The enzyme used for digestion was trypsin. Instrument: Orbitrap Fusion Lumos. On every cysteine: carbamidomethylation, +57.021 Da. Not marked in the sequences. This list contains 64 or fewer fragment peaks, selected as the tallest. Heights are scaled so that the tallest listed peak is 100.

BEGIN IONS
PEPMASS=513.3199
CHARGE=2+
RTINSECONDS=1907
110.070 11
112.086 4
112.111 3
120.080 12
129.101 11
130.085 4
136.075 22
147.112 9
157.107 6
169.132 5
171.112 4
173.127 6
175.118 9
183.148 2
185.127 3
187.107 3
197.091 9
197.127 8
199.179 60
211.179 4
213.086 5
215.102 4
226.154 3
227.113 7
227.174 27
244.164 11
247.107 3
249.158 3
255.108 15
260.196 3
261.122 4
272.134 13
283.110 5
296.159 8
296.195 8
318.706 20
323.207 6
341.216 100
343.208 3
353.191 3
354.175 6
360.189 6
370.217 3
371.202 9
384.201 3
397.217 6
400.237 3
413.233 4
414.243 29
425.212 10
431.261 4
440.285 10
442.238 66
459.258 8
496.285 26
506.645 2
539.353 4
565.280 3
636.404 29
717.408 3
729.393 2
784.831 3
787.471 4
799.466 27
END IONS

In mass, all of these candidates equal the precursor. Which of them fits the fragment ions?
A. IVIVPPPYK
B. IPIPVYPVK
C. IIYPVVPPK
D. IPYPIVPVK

IIYPVVPPK, choice C. In terms of matched b and y ions, the counts are 1 for A, 1 for B, 10 for C and 1 for D.

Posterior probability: 99%
Fragment matches: {"147.112": "y1", "244.164": "y2", "341.216": "y3", "440.285": "y4", "539.353": "y5", "636.404": "y6", "318.706": "y6 2+", "799.466": "y7", "400.237": "y7 2+", "227.174": "b2", "129.101": "y1-H2O", "130.085": "y1-NH3", "226.154": "y2-H2O", "323.207": "y3-H2O", "199.179": "a2", "169.132": "internal-PV-CO", "197.127": "internal-PV", "261.122": "internal-YP", "296.195": "internal-PVV", "360.189": "internal-YPV", "459.258": "internal-YPVV", "136.075": "imm. Y"}